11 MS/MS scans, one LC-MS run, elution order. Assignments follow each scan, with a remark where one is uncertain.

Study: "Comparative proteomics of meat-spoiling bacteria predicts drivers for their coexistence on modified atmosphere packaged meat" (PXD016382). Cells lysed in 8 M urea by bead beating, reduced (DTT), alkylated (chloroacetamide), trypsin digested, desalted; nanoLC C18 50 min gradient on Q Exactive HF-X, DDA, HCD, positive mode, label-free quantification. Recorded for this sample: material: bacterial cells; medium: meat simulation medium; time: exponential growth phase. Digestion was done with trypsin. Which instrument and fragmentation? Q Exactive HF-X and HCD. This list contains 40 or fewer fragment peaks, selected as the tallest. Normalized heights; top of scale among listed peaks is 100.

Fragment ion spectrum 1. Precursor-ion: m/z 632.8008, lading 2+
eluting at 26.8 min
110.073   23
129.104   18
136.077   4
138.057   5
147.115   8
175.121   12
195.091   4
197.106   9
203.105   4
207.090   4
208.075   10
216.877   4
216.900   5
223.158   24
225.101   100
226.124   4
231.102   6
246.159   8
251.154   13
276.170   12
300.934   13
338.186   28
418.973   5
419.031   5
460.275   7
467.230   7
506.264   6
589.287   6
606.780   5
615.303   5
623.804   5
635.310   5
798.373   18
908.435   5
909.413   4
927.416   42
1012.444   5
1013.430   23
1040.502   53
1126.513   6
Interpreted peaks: y1 +R (175.12), y2 +T (276.17), y4 +TE (506.26), y5 +E (635.31), y6 +Y (798.37), y7 +E (927.42), y8 +I (1040.50), y9++ +H (589.29), b2 +SH (225.10), b3 +I (338.19), b4 +E (467.23), y7-H2O (909.41), b2-H2O (207.09), a2 (197.11), internal ET-CO (203.11), internal HI-CO (223.16), internal ET (231.10), internal HI (251.15), imm H (110.07), imm Y (136.08)
Match: SHIEYETETR, 99%
PTMs: none
Intensity explained: 72%
Taxon: Carnobacterium divergens
Specificity: one end was not made by the enzyme

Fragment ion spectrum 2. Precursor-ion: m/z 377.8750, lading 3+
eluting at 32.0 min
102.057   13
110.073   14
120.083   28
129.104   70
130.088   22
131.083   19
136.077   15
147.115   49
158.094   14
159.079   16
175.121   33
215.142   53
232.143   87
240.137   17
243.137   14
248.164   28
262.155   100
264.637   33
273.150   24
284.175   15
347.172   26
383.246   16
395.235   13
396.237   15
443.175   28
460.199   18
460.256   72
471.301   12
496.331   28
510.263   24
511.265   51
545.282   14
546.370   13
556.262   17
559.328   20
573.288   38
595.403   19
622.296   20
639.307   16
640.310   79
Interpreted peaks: y1 +R (175.12), y2 +G (232.14), y3 +N[Deamidated] (347.17), y4 +L (460.26), y5 +V (559.33), b4 (460.20), b5 +I (573.29), y1-NH3 (158.09), b4-NH3 (443.18), b5-NH3 (556.26)
Match: KGC[Carbamidomethyl]NIVLN[Deamidated]GR, 99%
PTMs: carbamidomethylation on C3 and deamidation on N8
Intensity explained: 29%
Taxon: Carnobacterium divergens

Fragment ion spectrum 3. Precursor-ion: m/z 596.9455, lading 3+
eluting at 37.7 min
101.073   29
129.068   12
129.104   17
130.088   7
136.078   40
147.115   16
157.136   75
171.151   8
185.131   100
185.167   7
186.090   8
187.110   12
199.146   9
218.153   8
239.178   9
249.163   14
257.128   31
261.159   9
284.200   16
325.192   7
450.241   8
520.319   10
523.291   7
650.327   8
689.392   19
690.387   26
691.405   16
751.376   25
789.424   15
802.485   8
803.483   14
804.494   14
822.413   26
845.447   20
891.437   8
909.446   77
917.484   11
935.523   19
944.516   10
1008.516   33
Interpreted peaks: y1 +K (147.12), y4 +PLY (520.32), y1-NH3 (130.09), imm Y (136.08)
Match: YDSHQFSSDNSPLYK with an M+1 precursor, 60%

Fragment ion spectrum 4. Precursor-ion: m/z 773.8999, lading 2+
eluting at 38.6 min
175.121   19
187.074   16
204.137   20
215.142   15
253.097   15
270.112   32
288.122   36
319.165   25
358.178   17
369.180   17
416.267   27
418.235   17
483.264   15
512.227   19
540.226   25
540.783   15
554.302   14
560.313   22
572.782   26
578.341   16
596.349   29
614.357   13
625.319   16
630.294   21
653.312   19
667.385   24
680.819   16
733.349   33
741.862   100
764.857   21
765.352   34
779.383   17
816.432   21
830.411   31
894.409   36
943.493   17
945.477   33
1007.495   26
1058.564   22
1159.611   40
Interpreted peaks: y2 +GK (204.14), y3 +D (319.17), y4 +V (418.24), y8 (816.43), y9 +E (945.48), y10 +L (1058.56), y11 +T (1159.61), b2 +GE (187.07), b3 +T (288.12), b3-H2O (270.11), b4-H2O (369.18)
Match: GETVTLENGQVVDGK with an M+1 precursor, 99%
PTMs: none
Intensity explained: 29%
Taxon: Carnobacterium divergens

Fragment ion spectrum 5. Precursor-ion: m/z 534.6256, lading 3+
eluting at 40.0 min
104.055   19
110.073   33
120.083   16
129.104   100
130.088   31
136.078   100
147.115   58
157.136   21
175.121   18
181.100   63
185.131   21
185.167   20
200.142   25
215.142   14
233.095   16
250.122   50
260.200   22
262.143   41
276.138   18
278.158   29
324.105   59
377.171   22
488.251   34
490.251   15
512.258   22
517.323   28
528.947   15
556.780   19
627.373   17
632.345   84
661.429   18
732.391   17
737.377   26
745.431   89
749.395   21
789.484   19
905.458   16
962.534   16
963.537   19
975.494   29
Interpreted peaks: y1 +K (147.12), y2 +M (278.16), y7 (749.40), y9 +PE (975.49), y9++ (488.25), y13++ (737.38), b5 (627.37), b10++ (556.78), y1-H2O (129.10), y1-NH3 (130.09), precursor-NH3+++ (528.95), imm M (104.06), imm H (110.07), imm F (120.08)
Match: KTIFHPEN[Deamidated]GSVIMK, 80%

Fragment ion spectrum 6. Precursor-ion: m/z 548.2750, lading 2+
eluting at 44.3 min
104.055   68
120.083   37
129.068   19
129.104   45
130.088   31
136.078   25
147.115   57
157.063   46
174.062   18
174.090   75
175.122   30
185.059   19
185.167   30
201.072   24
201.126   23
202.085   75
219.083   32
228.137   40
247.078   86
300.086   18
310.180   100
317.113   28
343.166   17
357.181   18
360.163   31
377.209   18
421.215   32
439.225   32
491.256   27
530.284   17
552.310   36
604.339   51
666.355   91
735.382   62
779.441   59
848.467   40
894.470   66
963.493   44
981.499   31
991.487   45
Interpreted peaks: y1 +K (147.12), y2 +Y (310.18), y3 +E (439.23), y4 +L (552.31), y5 +N (666.36), y6 +I (779.44), y7 +D (894.47), y8 +S (981.50), y8++ (491.26), b2 +NS (202.09), b3 +D (317.11), y1-H2O (129.10), y1-NH3 (130.09), y3-H2O (421.22), y8-H2O (963.49), b2-NH3 (185.06), b3-NH3 (300.09), a2 (174.09), internal IN (228.14), internal DIN (343.17), internal NLE (357.18), imm Y (136.08)
Match: NSDINLEYK, 99%
PTMs: none
Intensity explained: 59%
Specificity: one end was not made by the enzyme

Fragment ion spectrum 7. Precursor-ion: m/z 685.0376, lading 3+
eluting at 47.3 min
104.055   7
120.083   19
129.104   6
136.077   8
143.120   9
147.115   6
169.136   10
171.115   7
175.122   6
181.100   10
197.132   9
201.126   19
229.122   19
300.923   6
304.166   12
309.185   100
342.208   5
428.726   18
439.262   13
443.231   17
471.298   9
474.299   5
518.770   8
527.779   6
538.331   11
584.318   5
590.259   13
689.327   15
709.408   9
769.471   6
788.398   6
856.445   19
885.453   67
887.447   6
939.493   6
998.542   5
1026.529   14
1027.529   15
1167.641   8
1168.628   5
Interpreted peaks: y1 +R (175.12), y2 +E (304.17), y5 +GND (590.26), y6 +V (689.33), y7 +V (788.40), y8 +P (885.45), y8++ (443.23), y9 +L (998.54), b2 +GI (171.12), b7 (709.41), b8 +M[Oxidation] (856.45), b8++ (428.73), b10++ +PT (527.78), b11 +L (1167.64), b11++ (584.32), b18++ (939.49), b10-H2O++ (518.77), a2 (143.12), internal PV-CO (169.14), internal PV (197.13), internal ID-CO (201.13), internal ID (229.12), imm M (104.06)
Match: GIDRPGLM[Oxidation]PTLPVVGNDER with an M+1 precursor, 98%
PTMs: oxidation on M8
Intensity explained: 55%
Taxon: Carnobacterium divergens

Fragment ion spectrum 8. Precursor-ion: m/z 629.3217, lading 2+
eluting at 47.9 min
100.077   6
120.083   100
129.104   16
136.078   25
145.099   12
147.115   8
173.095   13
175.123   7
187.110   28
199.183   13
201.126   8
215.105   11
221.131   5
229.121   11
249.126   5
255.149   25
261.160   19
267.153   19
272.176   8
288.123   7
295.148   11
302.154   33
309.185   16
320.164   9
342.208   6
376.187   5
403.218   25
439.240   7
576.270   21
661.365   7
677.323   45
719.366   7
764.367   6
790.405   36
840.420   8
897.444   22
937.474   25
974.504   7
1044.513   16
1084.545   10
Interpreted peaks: y1 +K (147.12), y2 +N (261.16), y5 +GEE (576.27), y6 +T (677.32), y7 +L (790.41), y8 +F (937.47), y9 +F (1084.55), b2 +AT (173.10), b3 +F (320.16), y1-H2O (129.10), b3-H2O (302.15), a2 (145.10), internal TF-CO (221.13), internal TF (249.13), internal FF-CO (267.15), internal TGE (288.12), internal FF (295.15), imm F (120.08)
Match: ATFFLTGEENK with an M+1 precursor, 99%
PTMs: none
Intensity explained: 59%

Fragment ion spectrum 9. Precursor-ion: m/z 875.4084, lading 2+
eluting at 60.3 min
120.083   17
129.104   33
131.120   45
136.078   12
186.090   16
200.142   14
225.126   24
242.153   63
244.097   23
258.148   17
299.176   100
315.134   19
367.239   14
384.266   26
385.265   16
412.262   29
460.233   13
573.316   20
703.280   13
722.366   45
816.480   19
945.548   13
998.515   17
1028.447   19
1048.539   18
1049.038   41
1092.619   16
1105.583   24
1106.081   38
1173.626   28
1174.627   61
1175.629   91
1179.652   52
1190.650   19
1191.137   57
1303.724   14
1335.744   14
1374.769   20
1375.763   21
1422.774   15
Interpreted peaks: y7 (722.37), b6 (703.28), b9 +PEV (1028.45), imm F (120.08)
Match: MDVDQNPEVPASFGIM, 60%

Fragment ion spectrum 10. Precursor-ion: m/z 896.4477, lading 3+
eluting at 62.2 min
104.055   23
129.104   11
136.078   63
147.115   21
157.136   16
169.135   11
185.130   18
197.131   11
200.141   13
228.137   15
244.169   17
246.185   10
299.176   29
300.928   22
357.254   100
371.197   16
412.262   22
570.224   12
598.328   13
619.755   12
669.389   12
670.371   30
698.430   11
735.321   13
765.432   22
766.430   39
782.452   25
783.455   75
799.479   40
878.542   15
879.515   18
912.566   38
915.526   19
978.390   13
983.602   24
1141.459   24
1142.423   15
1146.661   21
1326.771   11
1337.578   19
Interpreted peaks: y1 +K (147.12), y3 +PL (357.25), y6 +QNV (698.43), y7 +T (799.48), y8 +I (912.57), y9 +A (983.60), y10 +Y (1146.66), b10 (978.39), b11 +Y (1141.46), b13 +PV (1337.58), y1-H2O (129.10), y7-NH3 (782.45), b7-NH3 (570.22), internal AI-CO (157.14), internal PV-CO (169.14), internal AI (185.13), internal PV (197.13), imm M (104.06), imm Y (136.08), y7-NH3 isotope (783.46)
Match: AGNSDAAFEDYPVMAYAITQNVPLK with an M+2 precursor, 90%
PTMs: none
Intensity explained: 61%

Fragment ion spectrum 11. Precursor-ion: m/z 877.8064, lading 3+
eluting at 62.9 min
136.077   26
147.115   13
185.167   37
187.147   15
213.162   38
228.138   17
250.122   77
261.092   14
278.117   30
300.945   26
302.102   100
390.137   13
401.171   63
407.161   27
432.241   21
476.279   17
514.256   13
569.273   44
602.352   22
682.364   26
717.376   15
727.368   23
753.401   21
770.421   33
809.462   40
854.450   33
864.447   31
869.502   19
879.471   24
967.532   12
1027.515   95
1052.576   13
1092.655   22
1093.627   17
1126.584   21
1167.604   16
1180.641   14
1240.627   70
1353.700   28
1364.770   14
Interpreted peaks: y5 (569.27), y6 +L (682.36), y7 +A (753.40), y8 +T (854.45), y9 +L (967.53), y11 +EA (1167.60), b2 +LV (213.16), a2 (185.17), imm Y (136.08)
Match: LVLTTNN[Deamidated]GHIAETVEALTALGYSSR, 65%; or LVLTTN[Deamidated]NGHIAETVEALTALGYSSR, 10%; or LVLTTNNGHIAETVEALTALGYSSR with an M+1 precursor, 5%
Taxon: Carnobacterium divergens